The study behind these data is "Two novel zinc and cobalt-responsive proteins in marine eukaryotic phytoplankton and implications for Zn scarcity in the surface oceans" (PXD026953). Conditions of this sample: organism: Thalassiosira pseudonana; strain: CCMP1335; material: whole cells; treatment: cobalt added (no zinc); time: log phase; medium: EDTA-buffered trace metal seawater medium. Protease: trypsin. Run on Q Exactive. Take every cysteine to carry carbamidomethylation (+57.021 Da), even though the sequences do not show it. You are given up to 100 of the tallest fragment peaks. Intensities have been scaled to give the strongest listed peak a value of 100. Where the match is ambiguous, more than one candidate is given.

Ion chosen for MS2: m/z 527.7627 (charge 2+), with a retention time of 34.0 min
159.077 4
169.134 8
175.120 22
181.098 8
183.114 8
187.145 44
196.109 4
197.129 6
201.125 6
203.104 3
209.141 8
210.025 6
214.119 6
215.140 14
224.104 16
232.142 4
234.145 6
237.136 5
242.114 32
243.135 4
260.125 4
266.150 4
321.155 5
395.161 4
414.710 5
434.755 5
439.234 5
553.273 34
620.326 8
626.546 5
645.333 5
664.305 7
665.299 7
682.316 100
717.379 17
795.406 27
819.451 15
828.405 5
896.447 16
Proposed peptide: GTTIENTYR 0.99
Modified residues: none | Molecular formula: C44H71N13O17 | Theoretical neutral mass: 1053.5091 Da | Explained intensity: 68% | Bond coverage: 6 of 8 | Measured neutral mass: 1053.511 Da | Stretches of unproven order: G1-T2, T7-Y8
Annotated peaks:
ion	m/z
y1	175.12
y3	439.23
y4	553.27
y5	682.32
y6	795.41
y7	896.45
b2	159.08
b3	260.13
y2-NH3	321.16
y5-H2O	664.31
y5-NH3	665.30
b3-H2O	242.11
internal-TI-CO	187.15
internal-TI-H2O	197.13
internal-TT	203.10
internal-TI	215.14
internal-IE	243.14